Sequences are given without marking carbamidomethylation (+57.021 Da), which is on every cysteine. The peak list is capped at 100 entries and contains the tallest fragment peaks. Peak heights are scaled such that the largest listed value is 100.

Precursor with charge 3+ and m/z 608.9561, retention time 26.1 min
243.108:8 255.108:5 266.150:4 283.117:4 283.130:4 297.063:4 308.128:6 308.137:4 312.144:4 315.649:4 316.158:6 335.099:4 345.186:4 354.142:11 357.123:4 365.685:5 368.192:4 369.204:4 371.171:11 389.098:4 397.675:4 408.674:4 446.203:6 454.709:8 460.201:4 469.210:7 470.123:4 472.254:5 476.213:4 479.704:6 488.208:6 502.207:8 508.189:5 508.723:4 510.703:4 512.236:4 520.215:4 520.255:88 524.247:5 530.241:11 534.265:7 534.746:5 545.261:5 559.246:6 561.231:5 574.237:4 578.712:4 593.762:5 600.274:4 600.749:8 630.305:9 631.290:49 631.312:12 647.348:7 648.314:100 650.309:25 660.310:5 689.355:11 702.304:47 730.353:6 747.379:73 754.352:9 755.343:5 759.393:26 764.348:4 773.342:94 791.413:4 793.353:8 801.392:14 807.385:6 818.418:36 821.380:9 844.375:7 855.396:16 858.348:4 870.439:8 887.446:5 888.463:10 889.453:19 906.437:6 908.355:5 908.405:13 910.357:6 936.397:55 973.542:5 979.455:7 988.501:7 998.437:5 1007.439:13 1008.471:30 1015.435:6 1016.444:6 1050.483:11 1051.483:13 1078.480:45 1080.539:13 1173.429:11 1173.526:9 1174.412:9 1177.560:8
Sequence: DVSREDAYAAVQGNAMK
Confidence in the match: probable, 90%
Theoretical neutral mass: 1823.8472 Da
Protein: Adenylosuccinate lyase (CCNA_02572, A0A0H3CCG5)
Position in protein: 368-384
Protein's organism: Caulobacter vibrioides
Stretches of unproven order: D1-D6, G13-K17
Ion assignments:
243.108  internal-GNA
365.685  y7-NH3++
446.203  y4-NH3
472.254  internal-VSRE
488.208  internal-SRED
520.255  y5
631.290  y6-NH3
648.314  y6
702.304  b6
730.353  y7-NH3
747.379  y7
773.342  b7
801.392  y8-NH3
818.418  y8
889.453  y9
908.405  a8
936.397  b8
1007.439  b9
1050.483  a10
1051.483  a10 iso1
1078.480  b10

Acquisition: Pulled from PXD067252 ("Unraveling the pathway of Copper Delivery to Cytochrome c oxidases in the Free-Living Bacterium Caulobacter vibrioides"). Species: Caulobacter vibrioides NA1000. Experimental condition: strain: NA1000; material: whole cells. Protease for the digest: trypsin. Measurements were performed with timsTOF Pro as the instrument.